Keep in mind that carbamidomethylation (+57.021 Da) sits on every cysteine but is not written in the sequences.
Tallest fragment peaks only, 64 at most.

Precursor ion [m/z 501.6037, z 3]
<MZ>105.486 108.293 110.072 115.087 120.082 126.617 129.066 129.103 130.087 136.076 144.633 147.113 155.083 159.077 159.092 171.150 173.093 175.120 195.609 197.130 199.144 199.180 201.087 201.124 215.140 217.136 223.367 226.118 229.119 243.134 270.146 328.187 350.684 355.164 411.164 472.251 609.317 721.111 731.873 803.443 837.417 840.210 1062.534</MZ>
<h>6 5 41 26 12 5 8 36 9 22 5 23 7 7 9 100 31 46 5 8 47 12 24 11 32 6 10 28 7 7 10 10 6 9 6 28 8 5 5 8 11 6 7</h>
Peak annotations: [(110.072, "immonium H"), (171.150, "a2"), (173.093, "internal AE-CO"), (175.120, "y1"), (199.144, "b2"), (201.087, "internal AE"), (201.124, "internal VE-CO"), (215.140, "internal EI-CO"), (226.118, "internal PQ"), (229.119, "internal VE"), (243.134, "internal EI"), (328.187, "b3"), (355.164, "internal PQE"), (472.251, "y4"), (609.317, "y5"), (837.417, "y7"), (1062.534, "y9")]
Match: VVEIPQEVHPAER
Certainty: 99%
Molecular formula: C66H107N19O21 | Monoisotopic mass: 1501.7889 Da | Error: +0.3 ppm | Matched intensity: 63% | Backbone bonds with an ion: 7 of 12 | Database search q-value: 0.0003 | Source protein: Meiotically up-regulated protein Msb1/Mug8 domain-containing protein (SMACR_08069, A0A8S8ZRE1) | Neutral mass: 1501.789 Da | Order not fixed by the main ion series: P5-Q6, E7-V8, P10-E12

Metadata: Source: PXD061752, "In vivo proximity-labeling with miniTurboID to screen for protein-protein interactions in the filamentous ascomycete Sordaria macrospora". Species of origin: Sordaria macrospora. Sample details: material: mycelium, biotin affinity-enriched proteins; medium: Biomalt maize medium. The digest was prepared with trypsin. MS instrument: Q Exactive HF. These are deconvoluted peaks, so an ion of higher charge, the precursor included, can appear at its 1+ m/z.